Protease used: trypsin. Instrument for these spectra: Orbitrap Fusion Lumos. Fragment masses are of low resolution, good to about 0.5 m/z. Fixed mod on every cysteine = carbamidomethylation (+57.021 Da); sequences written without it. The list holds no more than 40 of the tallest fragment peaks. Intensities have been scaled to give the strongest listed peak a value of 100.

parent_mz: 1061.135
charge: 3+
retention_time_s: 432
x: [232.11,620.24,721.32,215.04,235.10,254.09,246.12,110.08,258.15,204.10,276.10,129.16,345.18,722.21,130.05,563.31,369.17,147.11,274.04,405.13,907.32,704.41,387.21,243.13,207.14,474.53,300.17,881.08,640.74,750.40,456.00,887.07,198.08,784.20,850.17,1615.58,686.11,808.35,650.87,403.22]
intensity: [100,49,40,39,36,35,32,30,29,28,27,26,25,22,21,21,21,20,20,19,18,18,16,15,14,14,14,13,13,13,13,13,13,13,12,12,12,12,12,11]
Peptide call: ACLEGSINEHSAHCPHTPEFSVTGGTEEK
Match probability: 90%
Modified residues: only the fixed ones
Molecular formula: C132H201N39O49S2
Share of listed intensity explained: 60%
Bond coverage: 12 of 28
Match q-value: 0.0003
Residues whose order the peaks leave open: A1-C2, E4-C14, P15-T17, P18-F20, S21-V22
Peak annotations: b2 232.11 | y6 620.24 | y7 721.32 | y4(2+) 254.09 | imm H 110.08 | y2-H2O 258.15 | a2 204.10 | y2 276.10 | y1-H2O 129.16 | b3 345.18 | y7+i 722.21 | y5 563.31 | y1 147.11 | y3 405.13 | y9 907.32 | y3-H2O 387.21 | y12(2+) 640.74 | b14(2+) 784.20 | y15(2+) 808.35